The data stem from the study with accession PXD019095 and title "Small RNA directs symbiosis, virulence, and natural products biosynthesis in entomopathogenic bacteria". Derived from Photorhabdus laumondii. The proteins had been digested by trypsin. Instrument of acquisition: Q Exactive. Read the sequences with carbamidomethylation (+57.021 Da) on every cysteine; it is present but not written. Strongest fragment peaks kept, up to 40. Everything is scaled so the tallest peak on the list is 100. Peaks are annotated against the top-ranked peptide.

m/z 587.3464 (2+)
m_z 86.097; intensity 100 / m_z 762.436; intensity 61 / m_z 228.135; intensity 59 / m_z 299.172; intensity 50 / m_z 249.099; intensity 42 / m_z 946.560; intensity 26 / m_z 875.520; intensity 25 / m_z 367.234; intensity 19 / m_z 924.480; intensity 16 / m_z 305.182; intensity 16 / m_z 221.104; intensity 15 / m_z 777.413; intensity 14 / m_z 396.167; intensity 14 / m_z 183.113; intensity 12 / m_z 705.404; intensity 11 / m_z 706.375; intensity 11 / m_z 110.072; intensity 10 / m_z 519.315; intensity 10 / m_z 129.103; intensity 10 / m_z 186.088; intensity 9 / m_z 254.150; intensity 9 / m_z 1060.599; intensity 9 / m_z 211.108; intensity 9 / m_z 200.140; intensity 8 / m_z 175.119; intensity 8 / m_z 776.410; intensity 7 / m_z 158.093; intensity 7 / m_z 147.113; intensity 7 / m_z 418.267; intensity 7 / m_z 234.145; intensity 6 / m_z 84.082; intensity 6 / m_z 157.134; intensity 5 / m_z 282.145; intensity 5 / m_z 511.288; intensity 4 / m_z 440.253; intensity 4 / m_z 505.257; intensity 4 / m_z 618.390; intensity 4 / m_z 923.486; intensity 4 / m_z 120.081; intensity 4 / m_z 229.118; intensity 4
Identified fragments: 84.082 is imm. K-NH3; 86.097 is imm. L/I; 129.103 is y1-H2O; 147.113 is y1; 158.093 is int(NA-CO); 186.088 is int(NA); 200.140 is a2; 211.108 is b2-NH3; 228.135 is b2; 234.145 is y2; 282.145 is b3-NH3; 299.172 is b3; 305.182 is y3; 418.267 is y4; 519.315 is y5; 762.436 is y8; 875.520 is y9; 946.560 is y10; 1060.599 is y11
Peptide matches:
1. INALGSVTIASK - almost certain
Modifications: none; Formula: C51H92N14O17; Theoretical neutral mass: 1172.6765 Da; Share of listed intensity explained: 66%; Backbone bonds with an ion: 9 of 11; From protein: Large ribosomal subunit protein bL9 (rplI, Q7MYU9); Position in protein: 72-83; Taxon: Photorhabdus laumondii; Precursor neutral mass: 1172.678 Da